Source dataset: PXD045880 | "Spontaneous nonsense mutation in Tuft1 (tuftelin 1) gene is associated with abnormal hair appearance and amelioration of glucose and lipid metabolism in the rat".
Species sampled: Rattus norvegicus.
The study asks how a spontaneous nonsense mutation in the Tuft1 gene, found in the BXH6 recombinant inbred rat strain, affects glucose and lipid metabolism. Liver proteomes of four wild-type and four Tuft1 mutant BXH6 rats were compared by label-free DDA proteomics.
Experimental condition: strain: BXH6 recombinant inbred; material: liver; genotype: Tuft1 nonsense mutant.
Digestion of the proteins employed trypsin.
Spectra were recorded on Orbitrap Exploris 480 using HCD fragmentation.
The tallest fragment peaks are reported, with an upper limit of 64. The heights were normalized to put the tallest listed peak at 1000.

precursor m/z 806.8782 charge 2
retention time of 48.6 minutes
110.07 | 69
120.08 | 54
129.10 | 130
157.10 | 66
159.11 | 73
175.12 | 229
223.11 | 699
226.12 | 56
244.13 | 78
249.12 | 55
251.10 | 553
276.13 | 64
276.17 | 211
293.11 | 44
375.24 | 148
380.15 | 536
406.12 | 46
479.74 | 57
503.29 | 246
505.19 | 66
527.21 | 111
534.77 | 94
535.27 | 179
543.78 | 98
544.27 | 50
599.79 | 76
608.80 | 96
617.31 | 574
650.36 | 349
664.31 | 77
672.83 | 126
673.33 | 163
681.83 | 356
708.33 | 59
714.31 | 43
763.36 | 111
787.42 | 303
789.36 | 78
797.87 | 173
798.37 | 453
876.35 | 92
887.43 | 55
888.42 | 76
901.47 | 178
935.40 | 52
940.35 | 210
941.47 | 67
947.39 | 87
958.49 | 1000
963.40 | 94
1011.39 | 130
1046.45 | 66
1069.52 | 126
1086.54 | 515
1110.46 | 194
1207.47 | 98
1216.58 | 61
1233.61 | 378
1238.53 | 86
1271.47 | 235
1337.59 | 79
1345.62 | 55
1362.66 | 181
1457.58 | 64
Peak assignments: 958.49 y8; 223.11 a2; 617.31 y10++; 251.10 b2; 380.15 b3; 1086.54 y9; 798.37 p-NH3++; 1233.61 y10; 681.83 y11++; 650.36 y5; 787.42 y6; 503.29 y4; 175.12 y1; 276.17 y2; 1110.46 b9; 1362.66 y11; 535.27 y9-NH3++; 901.47 y7; 797.87 p-H2O++; 673.33 y11-H2O++ isotope; 375.24 y3; 1069.52 y9-NH3; 672.83 y11-H2O++; 763.36 y12++; 527.21 b4; 543.78 y9++; 608.80 y10-NH3++; 534.77 y9-H2O++; 963.40 b8; 1238.53 b10; 1337.59 b11; 110.07 imm(H); 941.47 y8-NH3; 276.13 internal FQ; 1216.58 y10-NH3; 479.74 y8++; 1345.62 y11-NH3; 120.08 imm(F); 935.40 a8; 293.11 internal YE
Call: SYEFQGNHFQVTR
ID confidence: very strong
Modifications: none; Formula: C72H101N21O22; Calculated mass: 1611.7430 Da; Backbone bonds with an ion: 12 of 12; Residues whose order the peaks leave open: none